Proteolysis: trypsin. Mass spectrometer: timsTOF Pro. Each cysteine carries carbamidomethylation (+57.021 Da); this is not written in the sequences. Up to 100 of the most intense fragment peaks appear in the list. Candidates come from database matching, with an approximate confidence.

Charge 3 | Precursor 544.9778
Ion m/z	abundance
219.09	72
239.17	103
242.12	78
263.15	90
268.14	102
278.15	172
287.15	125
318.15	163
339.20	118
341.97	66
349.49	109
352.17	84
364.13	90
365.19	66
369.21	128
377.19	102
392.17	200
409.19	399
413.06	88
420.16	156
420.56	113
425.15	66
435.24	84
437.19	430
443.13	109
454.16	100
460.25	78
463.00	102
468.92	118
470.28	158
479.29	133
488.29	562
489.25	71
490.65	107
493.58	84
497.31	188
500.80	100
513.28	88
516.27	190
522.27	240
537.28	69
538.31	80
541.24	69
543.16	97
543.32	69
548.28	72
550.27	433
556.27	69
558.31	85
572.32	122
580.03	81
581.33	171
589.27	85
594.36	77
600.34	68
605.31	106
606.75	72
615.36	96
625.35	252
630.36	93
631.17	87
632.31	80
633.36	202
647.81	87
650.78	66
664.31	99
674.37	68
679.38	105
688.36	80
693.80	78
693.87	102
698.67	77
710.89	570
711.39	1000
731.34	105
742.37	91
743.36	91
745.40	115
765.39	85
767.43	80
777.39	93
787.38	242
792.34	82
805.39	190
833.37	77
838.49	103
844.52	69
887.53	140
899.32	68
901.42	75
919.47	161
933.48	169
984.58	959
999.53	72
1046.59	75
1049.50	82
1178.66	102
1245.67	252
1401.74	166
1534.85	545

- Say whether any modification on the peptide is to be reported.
  The answer is no.

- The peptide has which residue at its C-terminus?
  K, that is, lysine.

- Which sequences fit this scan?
  * VLGNAGHPASLKPIMK (high)

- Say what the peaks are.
  278.15 y2, 365.19 b8-NH3(2+), 488.29 y4, 497.31 int PASLK, 594.36 int PASLKP, 625.35 y12(2+), 632.31 b7-NH3, 710.89 y14(2+), 767.43 y15(2+), 887.53 y8, 984.58 y9, 999.53 b11-H2O, 1178.66 y11

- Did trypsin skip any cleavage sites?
  None were missed.